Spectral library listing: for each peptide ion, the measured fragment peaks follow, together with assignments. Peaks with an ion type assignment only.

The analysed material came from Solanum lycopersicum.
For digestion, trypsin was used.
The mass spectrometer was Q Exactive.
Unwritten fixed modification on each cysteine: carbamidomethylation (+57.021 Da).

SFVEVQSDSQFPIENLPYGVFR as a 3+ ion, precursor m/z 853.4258
[120.081,417] <immonium F> | [183.149,194] <internal-PI-28> | [201.123,207] <internal-VE-28> | [207.113,191] <a2> |
[211.144,104] <internal-PI> | [228.134,72] <internal-VQ> | [229.118,193] <internal-VE> | [235.108,201] <b2> |
[322.186,61] <y2> | [334.179,91] <b3> | [340.188,78] <internal-PIE> | [369.703,68] <y6^2> |
[454.230,67] <internal-PIEN> | [463.222,112] <b4> | [562.290,63] <b5> | [641.337,58] <y5> |
[738.392,999] <y6> | [851.479,78] <y7> | [965.513,232] <y8> | [1094.562,243] <y9> |
[1304.706,380] <y11>
Estimated confidence: 99%